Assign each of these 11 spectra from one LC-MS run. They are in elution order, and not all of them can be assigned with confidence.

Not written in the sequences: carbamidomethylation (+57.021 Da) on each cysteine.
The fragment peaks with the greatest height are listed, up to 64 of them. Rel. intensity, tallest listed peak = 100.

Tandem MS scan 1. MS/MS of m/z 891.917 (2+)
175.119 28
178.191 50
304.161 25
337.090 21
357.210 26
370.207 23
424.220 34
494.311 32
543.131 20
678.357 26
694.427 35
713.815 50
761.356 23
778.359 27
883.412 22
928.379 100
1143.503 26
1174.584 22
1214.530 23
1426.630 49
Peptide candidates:
  IKDPDASKPED(-h2o)WDER: 20%
  IKDPDASKPEDWD(-h2o)ER: 20%
  anything else: 60%
The fragments leave the site open.
Identified fragments, taking the likeliest candidate:
175.119 28 y1
178.191 50 none
304.161 25 y2
337.090 21 none
357.210 26 b3
370.207 23 none
424.220 34 none
494.311 32 none
543.131 20 none
678.357 26 none
694.427 35 none
713.815 50 y12^2
761.356 23 none
778.359 27 none
883.412 22 p-17^2
928.379 100 y7
1143.503 26 y9
1174.584 22 none
1214.530 23 y10
1426.630 49 y12

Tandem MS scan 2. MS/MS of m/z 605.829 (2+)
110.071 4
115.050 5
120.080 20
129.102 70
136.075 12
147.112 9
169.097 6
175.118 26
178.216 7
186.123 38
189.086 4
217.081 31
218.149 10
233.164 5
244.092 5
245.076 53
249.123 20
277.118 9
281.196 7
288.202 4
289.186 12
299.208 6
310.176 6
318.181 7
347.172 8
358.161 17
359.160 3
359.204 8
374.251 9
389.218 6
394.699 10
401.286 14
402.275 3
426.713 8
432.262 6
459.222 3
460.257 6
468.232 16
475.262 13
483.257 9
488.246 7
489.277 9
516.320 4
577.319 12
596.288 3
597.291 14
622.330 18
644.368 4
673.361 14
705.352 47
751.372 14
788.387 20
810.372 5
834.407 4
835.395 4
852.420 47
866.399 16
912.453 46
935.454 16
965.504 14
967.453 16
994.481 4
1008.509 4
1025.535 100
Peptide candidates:
  GKLD(-h2o)GNQDLIR: 85%
  anything else: 15%
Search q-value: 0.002
Identified fragments:
110.071 4 none
115.050 5 none
120.080 20 none
129.102 70 none
136.075 12 none
147.112 9 none
169.097 6 b2-17
175.118 26 y1
178.216 7 none
186.123 38 b2
189.086 4 none
217.081 31 none
218.149 10 none
233.164 5 none
244.092 5 none
245.076 53 none
249.123 20 none
277.118 9 none
281.196 7 b3-18
288.202 4 y2
289.186 12 none
299.208 6 b3
310.176 6 none
318.181 7 none
347.172 8 none
358.161 17 none
359.160 3 none
359.204 8 none
374.251 9 none
389.218 6 none
394.699 10 none
401.286 14 y3
402.275 3 none
426.713 8 none
432.262 6 none
459.222 3 none
460.257 6 none
468.232 16 none
475.262 13 none
483.257 9 none
488.246 7 none
489.277 9 none
516.320 4 none
577.319 12 y10^2
596.288 3 none
597.291 14 none
622.330 18 none
644.368 4 y5
673.361 14 none
705.352 47 none
751.372 14 none
788.387 20 none
810.372 5 b8
834.407 4 none
835.395 4 none
852.420 47 none
866.399 16 none
912.453 46 y8
935.454 16 none
965.504 14 none
967.453 16 none
994.481 4 none
1008.509 4 y9-17
1025.535 100 y9

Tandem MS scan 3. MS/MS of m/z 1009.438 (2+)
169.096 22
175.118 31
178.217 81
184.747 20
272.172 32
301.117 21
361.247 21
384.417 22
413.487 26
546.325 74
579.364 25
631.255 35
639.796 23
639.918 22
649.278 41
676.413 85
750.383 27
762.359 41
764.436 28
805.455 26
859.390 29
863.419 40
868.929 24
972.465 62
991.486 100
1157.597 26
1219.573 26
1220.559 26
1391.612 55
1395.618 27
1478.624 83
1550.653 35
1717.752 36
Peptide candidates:
  GDQPAASGDSDDD(-h2o)EPPPLPR: 10%
  GDQPAASGDSD(-h2o)DDEPPPLPR: 10%
  GDQPAASGDSDD(-h2o)DEPPPLPR: 10%
  anything else: 70%
The fragments leave the site open.
Identified fragments, taking the likeliest candidate:
169.096 22 none
175.118 31 y1
178.217 81 none
184.747 20 none
272.172 32 y2
301.117 21 b3
361.247 21 none
384.417 22 none
413.487 26 none
546.325 74 none
579.364 25 y5
631.255 35 none
639.796 23 none
639.918 22 none
649.278 41 none
676.413 85 y6
750.383 27 none
762.359 41 none
764.436 28 none
805.455 26 y7
859.390 29 y17^2
863.419 40 none
868.929 24 none
972.465 62 none
991.486 100 none
1157.597 26 none
1219.573 26 y11
1220.559 26 none
1391.612 55 y13
1395.618 27 none
1478.624 83 y14
1550.653 35 none
1717.752 36 y17

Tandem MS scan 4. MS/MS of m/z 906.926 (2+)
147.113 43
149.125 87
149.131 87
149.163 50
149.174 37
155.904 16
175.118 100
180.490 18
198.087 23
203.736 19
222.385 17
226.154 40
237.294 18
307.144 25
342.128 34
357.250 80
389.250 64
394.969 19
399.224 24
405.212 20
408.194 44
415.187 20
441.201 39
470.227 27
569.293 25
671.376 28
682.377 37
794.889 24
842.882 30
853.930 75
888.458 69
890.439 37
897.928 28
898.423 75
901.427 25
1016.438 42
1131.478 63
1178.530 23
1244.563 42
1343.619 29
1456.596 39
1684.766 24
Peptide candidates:
  KPEDVLDDDDAGS(fo)APLK: 85%
  anything else: 15%
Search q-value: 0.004
Identified fragments:
147.113 43 y1
149.125 87 none
149.131 87 none
149.163 50 none
149.174 37 none
155.904 16 none
175.118 100 none
180.490 18 none
198.087 23 none
203.736 19 none
222.385 17 none
226.154 40 b2
237.294 18 none
307.144 25 none
342.128 34 internal PED
357.250 80 y3
389.250 64 none
394.969 19 none
399.224 24 none
405.212 20 none
408.194 44 none
415.187 20 none
441.201 39 internal PEDV
470.227 27 b4
569.293 25 b5
671.376 28 y7
682.377 37 b6
794.889 24 none
842.882 30 y16^2
853.930 75 none
888.458 69 none
890.439 37 none
897.928 28 p-18^2
898.423 75 p-17^2
901.427 25 y9
1016.438 42 y10
1131.478 63 y11
1178.530 23 none
1244.563 42 y12
1343.619 29 y13
1456.596 39 b14
1684.766 24 y16

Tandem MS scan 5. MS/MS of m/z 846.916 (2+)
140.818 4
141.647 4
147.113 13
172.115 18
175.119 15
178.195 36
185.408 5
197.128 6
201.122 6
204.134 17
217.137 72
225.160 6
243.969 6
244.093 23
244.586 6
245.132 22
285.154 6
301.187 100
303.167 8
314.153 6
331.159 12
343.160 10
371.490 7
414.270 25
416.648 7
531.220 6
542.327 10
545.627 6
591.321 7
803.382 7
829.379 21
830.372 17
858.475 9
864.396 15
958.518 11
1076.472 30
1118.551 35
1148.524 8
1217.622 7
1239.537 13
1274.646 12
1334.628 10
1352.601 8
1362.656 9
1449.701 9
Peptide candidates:
  MLSSGVCTS(fo)TVQLPGK: 45%
  MLSSGVCT(fo)STVQLPGK: 20%
  MLSSGVCTST(fo)VQLPGK: 20%
The fragments leave the site open.
Identified fragments, taking the likeliest candidate:
140.818 4 none
141.647 4 none
147.113 13 y1
172.115 18 none
175.119 15 none
178.195 36 none
185.408 5 none
197.128 6 none
201.122 6 internal LS
204.134 17 y2
217.137 72 a2
225.160 6 none
243.969 6 none
244.093 23 none
244.586 6 none
245.132 22 b2
285.154 6 none
301.187 100 y3
303.167 8 none
314.153 6 b3-18
331.159 12 internal SSGV
343.160 10 none
371.490 7 none
414.270 25 y4
416.648 7 none
531.220 6 none
542.327 10 y5
545.627 6 none
591.321 7 none
803.382 7 none
829.379 21 none
830.372 17 none
858.475 9 none
864.396 15 none
958.518 11 y9
1076.472 30 none
1118.551 35 y10
1148.524 8 none
1217.622 7 y11
1239.537 13 none
1274.646 12 y12
1334.628 10 none
1352.601 8 none
1362.656 9 none
1449.701 9 none

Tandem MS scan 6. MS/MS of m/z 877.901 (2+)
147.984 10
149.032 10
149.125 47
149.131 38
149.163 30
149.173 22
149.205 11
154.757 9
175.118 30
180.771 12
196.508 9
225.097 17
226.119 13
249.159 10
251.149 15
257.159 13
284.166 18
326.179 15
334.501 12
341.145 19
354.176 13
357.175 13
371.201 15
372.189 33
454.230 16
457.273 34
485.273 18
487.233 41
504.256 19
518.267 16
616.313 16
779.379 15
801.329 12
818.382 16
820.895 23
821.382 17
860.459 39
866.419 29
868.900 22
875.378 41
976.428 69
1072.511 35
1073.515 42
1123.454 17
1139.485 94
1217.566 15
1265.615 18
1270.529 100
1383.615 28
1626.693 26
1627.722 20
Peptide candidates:
  KGADIMYTGTVD(-h2o)CWR: 60%
  KGADIMYTGT(-h2o)VDCWR: 25%
The fragments leave the site open.
Identified fragments, taking the likeliest candidate:
147.984 10 none
149.032 10 none
149.125 47 none
149.131 38 none
149.163 30 none
149.173 22 none
149.205 11 none
154.757 9 none
175.118 30 y1
180.771 12 none
196.508 9 none
225.097 17 none
226.119 13 none
249.159 10 none
251.149 15 none
257.159 13 b3
284.166 18 none
326.179 15 none
334.501 12 none
341.145 19 none
354.176 13 b4-18
357.175 13 internal GADI
371.201 15 none
372.189 33 b4
454.230 16 none
457.273 34 a5
485.273 18 b5
487.233 41 none
504.256 19 none
518.267 16 none
616.313 16 b6
779.379 15 b7
801.329 12 y6-17
818.382 16 none
820.895 23 none
821.382 17 none
860.459 39 none
866.419 29 none
868.900 22 p-18^2
875.378 41 y7
976.428 69 y8
1072.511 35 none
1073.515 42 none
1123.454 17 none
1139.485 94 y9
1217.566 15 b12-17
1265.615 18 none
1270.529 100 y10
1383.615 28 y11
1626.693 26 y14
1627.722 20 none

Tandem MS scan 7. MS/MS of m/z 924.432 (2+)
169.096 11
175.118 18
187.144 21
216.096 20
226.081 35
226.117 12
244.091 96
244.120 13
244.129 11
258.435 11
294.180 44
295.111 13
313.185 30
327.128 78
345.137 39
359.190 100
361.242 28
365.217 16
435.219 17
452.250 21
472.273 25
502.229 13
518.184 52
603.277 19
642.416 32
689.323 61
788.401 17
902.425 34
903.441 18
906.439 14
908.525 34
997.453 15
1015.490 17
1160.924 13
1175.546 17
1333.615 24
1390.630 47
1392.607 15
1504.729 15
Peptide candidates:
  NETLGGTCLNVGCIPS(fo)K: 90%
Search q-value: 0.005
Identified fragments:
169.096 11 none
175.118 18 none
187.144 21 none
216.096 20 a2
226.081 35 b2-18
226.117 12 none
244.091 96 b2
244.120 13 none
244.129 11 y2-18
258.435 11 none
294.180 44 none
295.111 13 none
313.185 30 none
327.128 78 b3-18
345.137 39 b3
359.190 100 y3
361.242 28 none
365.217 16 none
435.219 17 none
452.250 21 none
472.273 25 y4
502.229 13 none
518.184 52 none
603.277 19 none
642.416 32 none
689.323 61 y6
788.401 17 none
902.425 34 y8
903.441 18 none
906.439 14 none
908.525 34 none
997.453 15 none
1015.490 17 none
1160.924 13 none
1175.546 17 y10
1333.615 24 y12
1390.630 47 y13
1392.607 15 none
1504.729 15 none

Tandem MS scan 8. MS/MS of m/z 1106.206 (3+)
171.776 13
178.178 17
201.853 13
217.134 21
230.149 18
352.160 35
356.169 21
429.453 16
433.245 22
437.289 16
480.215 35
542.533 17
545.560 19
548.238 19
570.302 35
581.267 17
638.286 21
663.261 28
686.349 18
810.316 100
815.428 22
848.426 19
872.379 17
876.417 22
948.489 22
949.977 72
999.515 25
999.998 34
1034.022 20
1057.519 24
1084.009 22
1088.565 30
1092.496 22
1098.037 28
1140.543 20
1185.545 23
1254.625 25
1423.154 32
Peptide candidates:
  VDHQTGPIVWGEPGTN(deam)GQHAFYQLIHQGTK: 60%
  VDHQTGPIVWGEPGTNGQHAFYQ(deam)LIHQGTK: 25%
  anything else: 15%
The fragments leave the site open.
Identified fragments, taking the likeliest candidate:
171.776 13 none
178.178 17 none
201.853 13 none
217.134 21 none
230.149 18 y2-18
352.160 35 b3
356.169 21 internal HAF
429.453 16 none
433.245 22 y4
437.289 16 none
480.215 35 b4
542.533 17 none
545.560 19 none
548.238 19 none
570.302 35 y5
581.267 17 b5
638.286 21 b6
663.261 28 none
686.349 18 none
810.316 100 none
815.428 22 none
848.426 19 b8
872.379 17 none
876.417 22 none
948.489 22 none
949.977 72 none
999.515 25 y18^2
999.998 34 none
1034.022 20 none
1057.519 24 none
1084.009 22 y20-17^2
1088.565 30 none
1092.496 22 none
1098.037 28 none
1140.543 20 none
1185.545 23 y21^2
1254.625 25 none
1423.154 32 none

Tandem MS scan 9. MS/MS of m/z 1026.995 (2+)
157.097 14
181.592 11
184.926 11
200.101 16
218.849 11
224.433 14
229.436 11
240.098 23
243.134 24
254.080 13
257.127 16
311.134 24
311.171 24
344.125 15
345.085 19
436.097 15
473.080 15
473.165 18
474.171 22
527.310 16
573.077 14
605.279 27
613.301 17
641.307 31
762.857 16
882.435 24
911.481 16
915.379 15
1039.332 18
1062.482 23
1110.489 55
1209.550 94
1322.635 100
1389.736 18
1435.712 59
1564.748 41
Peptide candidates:
  FLNEHPGGEEVLLEQAGVD: 90%
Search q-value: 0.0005
Identified fragments:
157.097 14 internal GV
181.592 11 none
184.926 11 none
200.101 16 internal QA
218.849 11 none
224.433 14 none
229.436 11 none
240.098 23 none
243.134 24 internal LE
254.080 13 none
257.127 16 none
311.134 24 none
311.171 24 none
344.125 15 none
345.085 19 none
436.097 15 none
473.080 15 none
473.165 18 none
474.171 22 none
527.310 16 none
573.077 14 none
605.279 27 b11^2
613.301 17 none
641.307 31 b5
762.857 16 none
882.435 24 b16^2
911.481 16 none
915.379 15 none
1039.332 18 none
1062.482 23 none
1110.489 55 b10
1209.550 94 b11
1322.635 100 b12
1389.736 18 none
1435.712 59 b13
1564.748 41 b14

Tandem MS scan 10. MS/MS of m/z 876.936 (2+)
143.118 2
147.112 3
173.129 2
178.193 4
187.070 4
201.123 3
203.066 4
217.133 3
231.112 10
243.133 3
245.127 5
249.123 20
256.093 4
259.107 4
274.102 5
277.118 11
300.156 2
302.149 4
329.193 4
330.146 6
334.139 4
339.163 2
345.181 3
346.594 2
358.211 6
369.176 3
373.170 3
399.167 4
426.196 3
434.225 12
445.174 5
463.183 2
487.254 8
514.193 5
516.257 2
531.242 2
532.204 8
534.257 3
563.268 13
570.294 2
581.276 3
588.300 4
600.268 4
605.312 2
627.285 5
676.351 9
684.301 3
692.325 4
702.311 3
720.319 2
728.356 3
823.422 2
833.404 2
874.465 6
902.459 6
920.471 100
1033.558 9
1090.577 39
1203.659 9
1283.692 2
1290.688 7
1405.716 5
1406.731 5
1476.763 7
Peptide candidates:
  EFADSLGIPFLETS(fo)AK: 60%
  EFADSLGIPFLET(fo)SAK: 25%
The fragments leave the site open.
Identified fragments, taking the likeliest candidate:
143.118 2 none
147.112 3 y1
173.129 2 none
178.193 4 none
187.070 4 internal AD
201.123 3 y2-17
203.066 4 internal DS
217.133 3 internal PF-28
231.112 10 none
243.133 3 internal LE
245.127 5 internal PF
249.123 20 a2
256.093 4 internal ADS-18
259.107 4 b2-18
274.102 5 internal ADS
277.118 11 b2
300.156 2 none
302.149 4 none
329.193 4 none
330.146 6 b3-18
334.139 4 internal FAD
339.163 2 none
345.181 3 none
346.594 2 none
358.211 6 internal IPF
369.176 3 none
373.170 3 internal DSLG
399.167 4 none
426.196 3 none
434.225 12 y4
445.174 5 b4-18
463.183 2 b4
487.254 8 internal PFLE
514.193 5 none
516.257 2 none
531.242 2 none
532.204 8 b5-18
534.257 3 none
563.268 13 y5
570.294 2 none
581.276 3 none
588.300 4 internal PFLET
600.268 4 none
605.312 2 none
627.285 5 none
676.351 9 y6
684.301 3 none
692.325 4 a7
702.311 3 b7-18
720.319 2 b7
728.356 3 none
823.422 2 y7
833.404 2 b8
874.465 6 none
902.459 6 y8-18
920.471 100 y8
1033.558 9 y9
1090.577 39 y10
1203.659 9 y11
1283.692 2 none
1290.688 7 y12
1405.716 5 y13
1406.731 5 y13 13C
1476.763 7 y14

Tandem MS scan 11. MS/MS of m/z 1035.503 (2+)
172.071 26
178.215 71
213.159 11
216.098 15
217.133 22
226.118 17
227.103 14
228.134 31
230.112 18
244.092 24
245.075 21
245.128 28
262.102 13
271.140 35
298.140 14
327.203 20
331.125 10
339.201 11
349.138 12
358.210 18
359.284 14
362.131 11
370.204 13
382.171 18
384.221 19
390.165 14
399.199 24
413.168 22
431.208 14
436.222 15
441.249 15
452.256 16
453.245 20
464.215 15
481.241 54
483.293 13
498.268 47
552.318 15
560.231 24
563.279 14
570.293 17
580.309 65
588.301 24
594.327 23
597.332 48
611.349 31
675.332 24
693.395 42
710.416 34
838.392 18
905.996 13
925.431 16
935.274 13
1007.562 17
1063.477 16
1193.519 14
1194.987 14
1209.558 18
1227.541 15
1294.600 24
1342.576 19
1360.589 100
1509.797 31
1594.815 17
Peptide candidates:
  GNVQVVIPFLTESYSSSQD: 90%
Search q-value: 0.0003
Identified fragments:
172.071 26 b2
178.215 71 none
213.159 11 internal VI
216.098 15 internal SQ
217.133 22 internal PF-28
226.118 17 none
227.103 14 none
228.134 31 internal VQ
230.112 18 none
244.092 24 y2-18
245.075 21 y2-17
245.128 28 internal PF
262.102 13 y2
271.140 35 b3
298.140 14 none
327.203 20 internal VQV
331.125 10 y3-18
339.201 11 none
349.138 12 y3
358.210 18 internal IPF
359.284 14 none
362.131 11 none
370.204 13 none
382.171 18 b4-17
384.221 19 none
390.165 14 none
399.199 24 b4
413.168 22 none
431.208 14 none
436.222 15 none
441.249 15 internal NVQV
452.256 16 none
453.245 20 none
464.215 15 none
481.241 54 b5-17
483.293 13 none
498.268 47 b5
552.318 15 none
560.231 24 none
563.279 14 none
570.293 17 none
580.309 65 b6-17
588.301 24 internal PFLTE
594.327 23 none
597.332 48 b6
611.349 31 none
675.332 24 internal PFLTES
693.395 42 b7-17
710.416 34 b7
838.392 18 none
905.996 13 none
925.431 16 none
935.274 13 none
1007.562 17 none
1063.477 16 none
1193.519 14 none
1194.987 14 none
1209.558 18 none
1227.541 15 none
1294.600 24 none
1342.576 19 y12-18
1360.589 100 y12
1509.797 31 none
1594.815 17 none

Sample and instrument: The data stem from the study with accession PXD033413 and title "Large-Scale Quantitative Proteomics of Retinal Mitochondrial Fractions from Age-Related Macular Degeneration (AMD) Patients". Material from Homo sapiens was analysed. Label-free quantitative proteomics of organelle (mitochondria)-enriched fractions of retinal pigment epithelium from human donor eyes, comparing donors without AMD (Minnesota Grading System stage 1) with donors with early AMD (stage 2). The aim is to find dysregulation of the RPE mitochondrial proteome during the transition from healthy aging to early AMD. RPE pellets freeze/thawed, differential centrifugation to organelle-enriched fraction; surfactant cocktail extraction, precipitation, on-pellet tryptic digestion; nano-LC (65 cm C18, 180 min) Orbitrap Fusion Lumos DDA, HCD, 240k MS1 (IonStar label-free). Experimental condition: material: retinal pigment epithelium, organelle-enriched fraction; clinical group: no AMD (Minnesota Grading System stage 1). Enzymatic digestion was performed using trypsin. The measurements were made on Orbitrap Fusion Lumos.